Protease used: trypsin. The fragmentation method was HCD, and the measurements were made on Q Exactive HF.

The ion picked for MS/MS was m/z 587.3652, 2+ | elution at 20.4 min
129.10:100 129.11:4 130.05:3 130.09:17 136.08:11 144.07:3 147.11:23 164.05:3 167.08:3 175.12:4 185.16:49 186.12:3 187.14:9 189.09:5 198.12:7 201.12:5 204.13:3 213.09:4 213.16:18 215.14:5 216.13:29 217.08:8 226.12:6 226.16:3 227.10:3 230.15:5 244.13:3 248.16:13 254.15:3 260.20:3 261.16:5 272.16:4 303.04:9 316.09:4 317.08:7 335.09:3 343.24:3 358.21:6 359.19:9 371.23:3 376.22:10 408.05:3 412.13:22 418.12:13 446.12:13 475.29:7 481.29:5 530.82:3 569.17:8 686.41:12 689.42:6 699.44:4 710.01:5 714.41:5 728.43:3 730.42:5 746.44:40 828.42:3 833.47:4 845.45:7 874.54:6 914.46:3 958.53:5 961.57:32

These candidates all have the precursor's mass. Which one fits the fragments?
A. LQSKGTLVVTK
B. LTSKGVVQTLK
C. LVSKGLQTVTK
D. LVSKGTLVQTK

Which one? D, LVSKGTLVQTK. b and y ions with a match: 4 for A, 4 for B, 9 for C and 12 for D.

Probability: 0.99
Explained peaks:
129.10,y1-H2O
185.16,a2
746.44,y7
961.57,y9
216.13,int(SK)
147.11,y1
213.16,b2
130.09,y1-NH3
248.16,y2
376.22,y3
359.19,y3-NH3
187.14,int(TL-CO)
198.12,int(SK-H2O)
475.29,y4
358.21,y3-H2O
874.54,y8
689.42,y6
481.29,y9²⁺
215.14,int(TL)
230.15,y2-H2O
699.44,b7
272.16,int(GTL)
728.43,y7-H2O
186.12,int(KG)
371.23,int(GTLV)
254.15,int(GTL-H2O)
530.82,y10²⁺